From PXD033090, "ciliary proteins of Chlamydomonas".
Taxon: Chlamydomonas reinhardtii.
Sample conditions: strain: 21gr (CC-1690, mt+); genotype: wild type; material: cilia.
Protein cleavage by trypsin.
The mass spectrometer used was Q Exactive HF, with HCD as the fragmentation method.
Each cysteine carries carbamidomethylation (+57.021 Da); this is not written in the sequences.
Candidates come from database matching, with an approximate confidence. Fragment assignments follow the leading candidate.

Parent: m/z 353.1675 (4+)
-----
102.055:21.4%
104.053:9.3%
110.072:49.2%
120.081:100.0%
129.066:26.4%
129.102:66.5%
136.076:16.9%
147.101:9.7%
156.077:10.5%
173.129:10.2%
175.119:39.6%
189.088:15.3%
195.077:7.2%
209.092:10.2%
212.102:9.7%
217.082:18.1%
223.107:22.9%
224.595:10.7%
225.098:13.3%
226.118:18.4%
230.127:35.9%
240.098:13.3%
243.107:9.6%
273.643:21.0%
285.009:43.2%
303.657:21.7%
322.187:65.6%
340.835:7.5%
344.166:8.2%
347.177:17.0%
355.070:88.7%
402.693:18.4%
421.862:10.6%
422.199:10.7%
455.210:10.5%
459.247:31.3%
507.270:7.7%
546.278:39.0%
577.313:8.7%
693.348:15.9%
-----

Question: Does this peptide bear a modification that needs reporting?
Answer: Negative.

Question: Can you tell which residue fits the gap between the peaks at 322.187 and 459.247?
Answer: Gap of 137.060 observed, consistent with residue mass 137.059 for histidine (H).

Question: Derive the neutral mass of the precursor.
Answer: 1408.641 Da, i.e. (m/z − 1.00728) × 4.

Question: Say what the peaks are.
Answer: a1 (102.055); immonium H (110.072); immonium F (120.081); y1 (175.119); int. SE-CO (189.088); int. SE (217.082); int. SH (225.098); y3^2 (230.127); b2-H2O (240.098); y4^2 (273.643); y2 (322.187); y5^2 (347.177); y6-H2O^2 (402.693); y7^2 (455.210); y3 (459.247); y4 (546.278); y5 (693.348)

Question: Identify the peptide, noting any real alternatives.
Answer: EQDKSEFSHFR
Certainty: almost certain

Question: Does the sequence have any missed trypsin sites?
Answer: Number missed: 1, directly after K4.